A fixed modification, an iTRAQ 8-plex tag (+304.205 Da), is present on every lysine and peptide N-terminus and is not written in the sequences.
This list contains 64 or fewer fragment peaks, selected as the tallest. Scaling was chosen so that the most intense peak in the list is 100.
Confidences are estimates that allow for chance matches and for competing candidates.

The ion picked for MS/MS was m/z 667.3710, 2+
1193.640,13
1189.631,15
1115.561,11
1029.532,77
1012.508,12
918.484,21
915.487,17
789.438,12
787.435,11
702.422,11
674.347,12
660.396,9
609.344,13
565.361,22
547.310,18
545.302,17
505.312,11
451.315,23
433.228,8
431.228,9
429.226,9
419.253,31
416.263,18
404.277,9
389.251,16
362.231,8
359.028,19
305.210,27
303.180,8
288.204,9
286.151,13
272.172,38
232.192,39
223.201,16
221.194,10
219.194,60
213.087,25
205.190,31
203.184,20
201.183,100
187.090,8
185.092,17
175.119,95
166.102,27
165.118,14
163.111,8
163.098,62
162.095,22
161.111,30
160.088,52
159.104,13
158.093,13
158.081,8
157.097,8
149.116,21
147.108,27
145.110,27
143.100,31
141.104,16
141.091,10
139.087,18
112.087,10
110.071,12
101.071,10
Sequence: NQLEEIQR
Certainty: 99%
Modifications: only the fixed ones
Monoisotopic mass: 1332.7304 Da
Bonds covered: 7 of 7
Order taken from the database: none
Peaks accounted for: y1 175.12 | y2 303.18 | y3 416.26 | y4 545.30 | y5 674.35 | y6 787.44 | y7 915.49 | b1 419.25 | b2 547.31 | b3 660.40 | b4 789.44 | b5 918.48 | y1-NH3 158.09 | y2-NH3 286.15 | imm(Q) 101.07 | imm(R-NH3) 112.09 | whole tag 305.21

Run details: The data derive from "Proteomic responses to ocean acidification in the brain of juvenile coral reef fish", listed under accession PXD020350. This one is from Acanthochromis polyacanthus. Enzyme: trypsin. Run on Q Exactive HF.